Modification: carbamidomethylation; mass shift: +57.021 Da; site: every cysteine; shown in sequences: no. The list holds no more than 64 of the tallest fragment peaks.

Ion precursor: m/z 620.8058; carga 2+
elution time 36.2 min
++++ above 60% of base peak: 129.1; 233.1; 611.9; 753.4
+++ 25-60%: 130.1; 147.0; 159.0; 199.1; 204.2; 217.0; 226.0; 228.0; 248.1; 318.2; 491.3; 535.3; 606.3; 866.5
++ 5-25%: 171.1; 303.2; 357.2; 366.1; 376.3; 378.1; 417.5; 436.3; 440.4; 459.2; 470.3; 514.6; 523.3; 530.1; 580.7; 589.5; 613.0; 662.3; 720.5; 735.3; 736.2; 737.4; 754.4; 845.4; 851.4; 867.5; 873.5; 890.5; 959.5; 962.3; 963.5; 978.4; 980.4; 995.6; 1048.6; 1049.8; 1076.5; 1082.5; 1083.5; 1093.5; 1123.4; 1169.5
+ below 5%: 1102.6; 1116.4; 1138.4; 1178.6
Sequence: ASSELFDDKTK (almost certain, 99%)
Mass error: -1.0 ppm | Source protein: Hydroxymethylglutaryl-CoA synthase (hmgcs1, A0A8M1PIL7) | Residues: 330-340 | Protein's organism: Danio rerio | Observed mass: 1239.597 Da
Marked peaks: 129.1: y1-H2O+, 611.9: precursor-H2O++, 753.4: y6+, 147.0: y1+, 606.3: y5+, 159.0: b2+, 866.5: y7+, 491.3: y4+, 228.0: b3-H2O+, 248.1: y2+, 357.2: b4-H2O+, 995.6: y8+, 978.4: y8-NH3+, 470.3: b5-H2O+, 376.3: y3+, 1082.5: y9+, 867.5: y7+ isotope, 754.4: y6+ isotope, 735.3: y6-H2O+, 1083.5: y9+ isotope, 1076.5: b10-H2O+, 1169.5: y10+

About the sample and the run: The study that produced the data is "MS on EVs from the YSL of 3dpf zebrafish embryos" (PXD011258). The sample under study is from Danio rerio. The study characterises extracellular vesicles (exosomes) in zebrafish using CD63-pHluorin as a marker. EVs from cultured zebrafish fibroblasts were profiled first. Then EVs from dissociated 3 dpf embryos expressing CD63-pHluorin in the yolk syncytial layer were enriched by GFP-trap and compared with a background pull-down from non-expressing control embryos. Embryos dissociated with collagenase I; exosomes isolated from supernatant by ultracentrifugation; GFP-trap enrichment; nanoLC C18 100 min gradient on Orbitrap Fusion, HCD with ion trap MS2. Peptides were generated by digestion with trypsin. The instrument in this experiment was LTQ Orbitrap; ions were fragmented by HCD. Low-resolution MS/MS; allow 0.5 m/z on fragment masses.